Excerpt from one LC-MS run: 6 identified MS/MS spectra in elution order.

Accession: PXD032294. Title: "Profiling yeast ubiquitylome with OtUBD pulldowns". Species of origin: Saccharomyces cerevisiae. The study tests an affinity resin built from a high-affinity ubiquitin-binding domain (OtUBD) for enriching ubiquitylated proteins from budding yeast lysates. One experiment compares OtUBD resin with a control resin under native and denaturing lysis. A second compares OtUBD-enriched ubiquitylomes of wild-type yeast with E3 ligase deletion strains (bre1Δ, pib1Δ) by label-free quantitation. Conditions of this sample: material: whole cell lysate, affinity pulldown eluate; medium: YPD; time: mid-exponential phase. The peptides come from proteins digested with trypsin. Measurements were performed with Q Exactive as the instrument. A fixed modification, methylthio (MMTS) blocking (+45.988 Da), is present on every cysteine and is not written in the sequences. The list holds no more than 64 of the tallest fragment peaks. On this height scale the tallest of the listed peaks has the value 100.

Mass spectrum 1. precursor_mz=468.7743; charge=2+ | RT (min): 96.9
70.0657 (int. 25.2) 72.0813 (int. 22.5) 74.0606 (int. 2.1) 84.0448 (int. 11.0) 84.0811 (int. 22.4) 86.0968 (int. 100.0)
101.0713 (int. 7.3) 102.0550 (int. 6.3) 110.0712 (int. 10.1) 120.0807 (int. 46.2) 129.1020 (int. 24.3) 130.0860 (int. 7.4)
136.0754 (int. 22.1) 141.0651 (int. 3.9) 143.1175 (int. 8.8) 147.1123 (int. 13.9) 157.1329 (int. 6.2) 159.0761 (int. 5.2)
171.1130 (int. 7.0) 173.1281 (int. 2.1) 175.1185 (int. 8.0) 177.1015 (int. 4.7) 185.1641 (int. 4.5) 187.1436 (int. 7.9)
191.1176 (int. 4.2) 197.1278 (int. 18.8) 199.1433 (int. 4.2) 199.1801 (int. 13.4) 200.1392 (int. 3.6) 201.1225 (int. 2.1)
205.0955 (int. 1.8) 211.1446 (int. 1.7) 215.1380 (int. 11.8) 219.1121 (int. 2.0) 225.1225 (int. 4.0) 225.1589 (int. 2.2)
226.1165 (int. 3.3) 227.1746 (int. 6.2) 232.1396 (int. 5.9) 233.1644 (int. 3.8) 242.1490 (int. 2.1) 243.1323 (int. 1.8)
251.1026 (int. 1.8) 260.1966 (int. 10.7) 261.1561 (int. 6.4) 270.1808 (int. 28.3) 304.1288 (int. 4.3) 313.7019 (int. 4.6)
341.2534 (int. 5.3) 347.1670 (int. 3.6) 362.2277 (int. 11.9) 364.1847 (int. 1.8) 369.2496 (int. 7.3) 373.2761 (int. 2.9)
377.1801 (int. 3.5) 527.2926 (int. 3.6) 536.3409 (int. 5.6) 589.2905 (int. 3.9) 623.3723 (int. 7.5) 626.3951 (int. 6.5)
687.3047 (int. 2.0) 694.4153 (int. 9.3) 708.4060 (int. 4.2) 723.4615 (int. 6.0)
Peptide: ELASYILK
Estimated confidence: 0.99
Monoisotopic mass: 935.5328 Da
Precursor error: +1.3 ppm
Cleavages seen: 6 of 7
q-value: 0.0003
Residues the ladder does not order: E1-L2
Annotated peaks:
70.0657 (int. 25.2) [none] 72.0813 (int. 22.5) [none] 74.0606 (int. 2.1) [none] 84.0448 (int. 11.0) [immonium E-18] 84.0811 (int. 22.4) [immonium K-17] 86.0968 (int. 100.0) [immonium L/I]
101.0713 (int. 7.3) [none] 102.0550 (int. 6.3) [a1] 110.0712 (int. 10.1) [none] 120.0807 (int. 46.2) [none] 129.1020 (int. 24.3) [y1-18] 130.0860 (int. 7.4) [y1-17]
136.0754 (int. 22.1) [immonium Y] 141.0651 (int. 3.9) [none] 143.1175 (int. 8.8) [none] 147.1123 (int. 13.9) [y1] 157.1329 (int. 6.2) [none] 159.0761 (int. 5.2) [none]
171.1130 (int. 7.0) [none] 173.1281 (int. 2.1) [none] 175.1185 (int. 8.0) [none] 177.1015 (int. 4.7) [none] 185.1641 (int. 4.5) [none] 187.1436 (int. 7.9) [none]
191.1176 (int. 4.2) [none] 197.1278 (int. 18.8) [none] 199.1433 (int. 4.2) [none] 199.1801 (int. 13.4) [none] 200.1392 (int. 3.6) [none] 201.1225 (int. 2.1) [none]
205.0955 (int. 1.8) [none] 211.1446 (int. 1.7) [none] 215.1380 (int. 11.8) [a2] 219.1121 (int. 2.0) [none] 225.1225 (int. 4.0) [b2-18] 225.1589 (int. 2.2) [none]
226.1165 (int. 3.3) [none] 227.1746 (int. 6.2) [none] 232.1396 (int. 5.9) [none] 233.1644 (int. 3.8) [none] 242.1490 (int. 2.1) [none] 243.1323 (int. 1.8) [b2]
251.1026 (int. 1.8) [none] 260.1966 (int. 10.7) [y2] 261.1561 (int. 6.4) [none] 270.1808 (int. 28.3) [none] 304.1288 (int. 4.3) [none] 313.7019 (int. 4.6) [none]
341.2534 (int. 5.3) [none] 347.1670 (int. 3.6) [none] 362.2277 (int. 11.9) [none] 364.1847 (int. 1.8) [internal SYI] 369.2496 (int. 7.3) [none] 373.2761 (int. 2.9) [y3]
377.1801 (int. 3.5) [none] 527.2926 (int. 3.6) [none] 536.3409 (int. 5.6) [y4] 589.2905 (int. 3.9) [none] 623.3723 (int. 7.5) [y5] 626.3951 (int. 6.5) [none]
687.3047 (int. 2.0) [none] 694.4153 (int. 9.3) [y6] 708.4060 (int. 4.2) [none] 723.4615 (int. 6.0) [none]

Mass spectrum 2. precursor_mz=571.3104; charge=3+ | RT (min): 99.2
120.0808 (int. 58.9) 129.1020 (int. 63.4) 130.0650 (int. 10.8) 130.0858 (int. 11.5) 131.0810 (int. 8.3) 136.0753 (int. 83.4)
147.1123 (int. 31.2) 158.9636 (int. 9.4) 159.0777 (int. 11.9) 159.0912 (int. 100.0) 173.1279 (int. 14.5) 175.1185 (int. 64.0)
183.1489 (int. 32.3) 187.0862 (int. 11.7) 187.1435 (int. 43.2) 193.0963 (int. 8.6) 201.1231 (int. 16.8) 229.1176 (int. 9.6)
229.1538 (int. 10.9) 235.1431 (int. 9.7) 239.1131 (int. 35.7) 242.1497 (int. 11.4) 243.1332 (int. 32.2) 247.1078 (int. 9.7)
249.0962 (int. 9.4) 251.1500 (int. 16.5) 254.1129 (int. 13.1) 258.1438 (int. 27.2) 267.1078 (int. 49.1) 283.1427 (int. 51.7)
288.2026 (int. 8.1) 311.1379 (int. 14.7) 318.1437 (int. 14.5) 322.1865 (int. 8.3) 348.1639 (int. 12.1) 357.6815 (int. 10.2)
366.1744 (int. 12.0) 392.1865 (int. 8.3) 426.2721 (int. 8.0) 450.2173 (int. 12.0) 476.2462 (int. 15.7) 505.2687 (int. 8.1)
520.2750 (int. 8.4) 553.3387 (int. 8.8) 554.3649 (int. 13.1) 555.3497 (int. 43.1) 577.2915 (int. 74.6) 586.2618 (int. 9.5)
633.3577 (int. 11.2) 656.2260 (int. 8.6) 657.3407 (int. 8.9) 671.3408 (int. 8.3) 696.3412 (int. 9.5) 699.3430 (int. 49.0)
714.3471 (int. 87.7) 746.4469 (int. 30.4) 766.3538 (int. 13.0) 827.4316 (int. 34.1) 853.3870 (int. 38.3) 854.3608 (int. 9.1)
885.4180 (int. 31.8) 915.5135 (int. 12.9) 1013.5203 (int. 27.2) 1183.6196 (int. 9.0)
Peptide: KLDYLLLSSQTSSEK
Estimated confidence: 0.99
Monoisotopic mass: 1710.9040 Da
Precursor error: +3.1 ppm
Cleavages seen: 7 of 14
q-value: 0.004
Residues the ladder does not order: K1-Y4, S9-T11, S12-E14
Annotated peaks:
120.0808 (int. 58.9) [none] 129.1020 (int. 63.4) [y1-18] 130.0650 (int. 10.8) [none] 130.0858 (int. 11.5) [y1-17] 131.0810 (int. 8.3) [none] 136.0753 (int. 83.4) [immonium Y]
147.1123 (int. 31.2) [y1] 158.9636 (int. 9.4) [none] 159.0777 (int. 11.9) [none] 159.0912 (int. 100.0) [none] 173.1279 (int. 14.5) [none] 175.1185 (int. 64.0) [none]
183.1489 (int. 32.3) [none] 187.0862 (int. 11.7) [none] 187.1435 (int. 43.2) [none] 193.0963 (int. 8.6) [none] 201.1231 (int. 16.8) [none] 229.1176 (int. 9.6) [none]
229.1538 (int. 10.9) [none] 235.1431 (int. 9.7) [none] 239.1131 (int. 35.7) [none] 242.1497 (int. 11.4) [none] 243.1332 (int. 32.2) [none] 247.1078 (int. 9.7) [none]
249.0962 (int. 9.4) [none] 251.1500 (int. 16.5) [none] 254.1129 (int. 13.1) [none] 258.1438 (int. 27.2) [y2-18] 267.1078 (int. 49.1) [none] 283.1427 (int. 51.7) [none]
288.2026 (int. 8.1) [none] 311.1379 (int. 14.7) [none] 318.1437 (int. 14.5) [none] 322.1865 (int. 8.3) [none] 348.1639 (int. 12.1) [none] 357.6815 (int. 10.2) [none]
366.1744 (int. 12.0) [none] 392.1865 (int. 8.3) [none] 426.2721 (int. 8.0) [none] 450.2173 (int. 12.0) [y4] 476.2462 (int. 15.7) [none] 505.2687 (int. 8.1) [none]
520.2750 (int. 8.4) [b4] 553.3387 (int. 8.8) [none] 554.3649 (int. 13.1) [none] 555.3497 (int. 43.1) [none] 577.2915 (int. 74.6) [none] 586.2618 (int. 9.5) [none]
633.3577 (int. 11.2) [b5] 656.2260 (int. 8.6) [none] 657.3407 (int. 8.9) [none] 671.3408 (int. 8.3) [none] 696.3412 (int. 9.5) [none] 699.3430 (int. 49.0) [none]
714.3471 (int. 87.7) [none] 746.4469 (int. 30.4) [b6] 766.3538 (int. 13.0) [y7] 827.4316 (int. 34.1) [none] 853.3870 (int. 38.3) [y8] 854.3608 (int. 9.1) [none]
885.4180 (int. 31.8) [none] 915.5135 (int. 12.9) [none] 1013.5203 (int. 27.2) [none] 1183.6196 (int. 9.0) [none]
Further peaks fit a co-eluting peptide: HEVYGIWIHTVSDR [z=3] - y1 175.1185, b2 267.1078, b3 366.1744, y4 476.2462, y5 577.2915, b5 586.2618, b6 699.3430, y6 714.3471, y7 827.4316, b7 885.4180, y10 1183.6196

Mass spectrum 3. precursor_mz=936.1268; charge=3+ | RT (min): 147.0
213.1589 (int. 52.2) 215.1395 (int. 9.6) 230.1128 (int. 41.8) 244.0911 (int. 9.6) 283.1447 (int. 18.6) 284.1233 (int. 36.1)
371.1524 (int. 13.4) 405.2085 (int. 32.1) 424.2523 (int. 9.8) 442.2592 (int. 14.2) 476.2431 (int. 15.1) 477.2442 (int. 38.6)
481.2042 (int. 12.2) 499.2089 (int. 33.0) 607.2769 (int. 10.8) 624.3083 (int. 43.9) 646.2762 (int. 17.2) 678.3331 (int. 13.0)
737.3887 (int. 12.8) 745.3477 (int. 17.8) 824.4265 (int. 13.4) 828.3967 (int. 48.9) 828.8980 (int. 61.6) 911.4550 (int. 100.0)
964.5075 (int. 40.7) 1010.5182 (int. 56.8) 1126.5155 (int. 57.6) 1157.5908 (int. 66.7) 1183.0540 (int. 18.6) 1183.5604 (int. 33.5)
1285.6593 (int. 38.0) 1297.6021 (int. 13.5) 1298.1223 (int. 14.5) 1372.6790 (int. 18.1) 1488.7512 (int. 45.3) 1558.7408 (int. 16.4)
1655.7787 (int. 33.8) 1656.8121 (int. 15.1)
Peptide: IVTQLGANELFDRLEADDQAMAGSNK
Estimated confidence: 0.90
Monoisotopic mass: 2805.3603 Da
Precursor error: -0.6 ppm
Cleavages seen: 7 of 25
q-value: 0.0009
Residues the ladder does not order: I1-V2, T3-Q4, G6-Q19, G23-K26
Annotated peaks:
213.1589 (int. 52.2) [b2] 215.1395 (int. 9.6) [none] 230.1128 (int. 41.8) [y5-17^2+] 244.0911 (int. 9.6) [none] 283.1447 (int. 18.6) [none] 284.1233 (int. 36.1) [none]
371.1524 (int. 13.4) [none] 405.2085 (int. 32.1) [y4] 424.2523 (int. 9.8) [b4-18] 442.2592 (int. 14.2) [b4] 476.2431 (int. 15.1) [y5] 477.2442 (int. 38.6) [none]
481.2042 (int. 12.2) [none] 499.2089 (int. 33.0) [none] 607.2769 (int. 10.8) [y6] 624.3083 (int. 43.9) [none] 646.2762 (int. 17.2) [none] 678.3331 (int. 13.0) [y7]
737.3887 (int. 12.8) [none] 745.3477 (int. 17.8) [none] 824.4265 (int. 13.4) [none] 828.3967 (int. 48.9) [none] 828.8980 (int. 61.6) [none] 911.4550 (int. 100.0) [none]
964.5075 (int. 40.7) [none] 1010.5182 (int. 56.8) [none] 1126.5155 (int. 57.6) [y21^2+] 1157.5908 (int. 66.7) [none] 1183.0540 (int. 18.6) [y22^2+] 1183.5604 (int. 33.5) [y22^2+ isotope]
1285.6593 (int. 38.0) [none] 1297.6021 (int. 13.5) [y24^2+] 1298.1223 (int. 14.5) [none] 1372.6790 (int. 18.1) [none] 1488.7512 (int. 45.3) [none] 1558.7408 (int. 16.4) [none]
1655.7787 (int. 33.8) [none] 1656.8121 (int. 15.1) [none]

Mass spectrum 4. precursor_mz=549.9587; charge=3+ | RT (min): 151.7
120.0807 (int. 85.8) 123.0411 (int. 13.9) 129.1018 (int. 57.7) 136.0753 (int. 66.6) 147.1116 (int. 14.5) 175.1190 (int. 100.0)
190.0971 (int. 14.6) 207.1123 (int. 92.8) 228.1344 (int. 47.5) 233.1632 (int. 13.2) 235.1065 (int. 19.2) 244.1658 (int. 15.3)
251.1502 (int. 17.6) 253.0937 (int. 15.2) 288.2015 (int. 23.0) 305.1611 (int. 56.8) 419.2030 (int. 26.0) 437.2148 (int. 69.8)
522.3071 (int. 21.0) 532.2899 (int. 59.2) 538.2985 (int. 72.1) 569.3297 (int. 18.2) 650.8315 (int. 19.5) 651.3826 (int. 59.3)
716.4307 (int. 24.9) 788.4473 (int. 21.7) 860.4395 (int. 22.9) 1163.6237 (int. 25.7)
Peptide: SFIHDFLHIVYTR
Estimated confidence: 0.99
Monoisotopic mass: 1646.8569 Da
Precursor error: -1.6 ppm
Cleavages seen: 7 of 12
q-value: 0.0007
Residues the ladder does not order: S1-F2, D5-L7, V10-T12
Annotated peaks:
120.0807 (int. 85.8) [immonium F] 123.0411 (int. 13.9) [none] 129.1018 (int. 57.7) [none] 136.0753 (int. 66.6) [immonium Y] 147.1116 (int. 14.5) [none] 175.1190 (int. 100.0) [y1]
190.0971 (int. 14.6) [none] 207.1123 (int. 92.8) [a2] 228.1344 (int. 47.5) [none] 233.1632 (int. 13.2) [none] 235.1065 (int. 19.2) [b2] 244.1658 (int. 15.3) [none]
251.1502 (int. 17.6) [internal IH] 253.0937 (int. 15.2) [internal HD] 288.2015 (int. 23.0) [none] 305.1611 (int. 56.8) [none] 419.2030 (int. 26.0) [none] 437.2148 (int. 69.8) [none]
522.3071 (int. 21.0) [none] 532.2899 (int. 59.2) [none] 538.2985 (int. 72.1) [y4] 569.3297 (int. 18.2) [none] 650.8315 (int. 19.5) [y10^2+] 651.3826 (int. 59.3) [y5]
716.4307 (int. 24.9) [none] 788.4473 (int. 21.7) [y6] 860.4395 (int. 22.9) [b7] 1163.6237 (int. 25.7) [y9]

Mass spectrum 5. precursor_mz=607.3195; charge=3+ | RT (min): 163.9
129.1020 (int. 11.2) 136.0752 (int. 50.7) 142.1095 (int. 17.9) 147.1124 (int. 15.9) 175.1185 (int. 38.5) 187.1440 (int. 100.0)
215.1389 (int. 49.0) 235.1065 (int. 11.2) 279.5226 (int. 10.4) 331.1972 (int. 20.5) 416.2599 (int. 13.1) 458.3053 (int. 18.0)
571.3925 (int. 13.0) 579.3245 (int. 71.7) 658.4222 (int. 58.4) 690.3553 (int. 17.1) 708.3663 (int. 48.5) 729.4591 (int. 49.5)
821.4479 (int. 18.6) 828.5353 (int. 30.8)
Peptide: TLAQVEDELLEYIQR
Estimated confidence: 0.90
Monoisotopic mass: 1818.9363 Da
Precursor error: +0.2 ppm
Cleavages seen: 6 of 14
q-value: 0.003
Residues the ladder does not order: T1-L2, A3-L9, I13-Q14
Annotated peaks:
129.1020 (int. 11.2) [none] 136.0752 (int. 50.7) [immonium Y] 142.1095 (int. 17.9) [none] 147.1124 (int. 15.9) [none] 175.1185 (int. 38.5) [y1] 187.1440 (int. 100.0) [a2]
215.1389 (int. 49.0) [b2] 235.1065 (int. 11.2) [none] 279.5226 (int. 10.4) [none] 331.1972 (int. 20.5) [none] 416.2599 (int. 13.1) [y3] 458.3053 (int. 18.0) [none]
571.3925 (int. 13.0) [none] 579.3245 (int. 71.7) [y4] 658.4222 (int. 58.4) [none] 690.3553 (int. 17.1) [y5-18] 708.3663 (int. 48.5) [y5] 729.4591 (int. 49.5) [none]
821.4479 (int. 18.6) [y6] 828.5353 (int. 30.8) [none]

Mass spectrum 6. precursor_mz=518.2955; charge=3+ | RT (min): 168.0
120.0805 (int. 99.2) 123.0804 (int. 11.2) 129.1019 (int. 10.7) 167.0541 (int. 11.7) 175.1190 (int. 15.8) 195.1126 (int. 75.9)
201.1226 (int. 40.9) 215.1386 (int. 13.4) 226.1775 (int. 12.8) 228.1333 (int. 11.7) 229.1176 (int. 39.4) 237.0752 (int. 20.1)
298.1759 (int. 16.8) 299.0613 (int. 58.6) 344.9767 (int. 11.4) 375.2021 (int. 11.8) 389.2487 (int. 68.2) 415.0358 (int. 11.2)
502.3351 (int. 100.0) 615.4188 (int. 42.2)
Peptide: INFLESSFLLLTR
Estimated confidence: 0.99
Monoisotopic mass: 1551.8661 Da
Precursor error: -0.9 ppm
Cleavages seen: 6 of 12
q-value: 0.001
Residues the ladder does not order: I1-N2, L4-F8, L11-T12
Annotated peaks:
120.0805 (int. 99.2) [immonium F] 123.0804 (int. 11.2) [none] 129.1019 (int. 10.7) [none] 167.0541 (int. 11.7) [none] 175.1190 (int. 15.8) [y1] 195.1126 (int. 75.9) [none]
201.1226 (int. 40.9) [none] 215.1386 (int. 13.4) [internal LT] 226.1775 (int. 12.8) [none] 228.1333 (int. 11.7) [b2] 229.1176 (int. 39.4) [none] 237.0752 (int. 20.1) [none]
298.1759 (int. 16.8) [none] 299.0613 (int. 58.6) [none] 344.9767 (int. 11.4) [none] 375.2021 (int. 11.8) [b3] 389.2487 (int. 68.2) [y3] 415.0358 (int. 11.2) [none]
502.3351 (int. 100.0) [y4] 615.4188 (int. 42.2) [y5]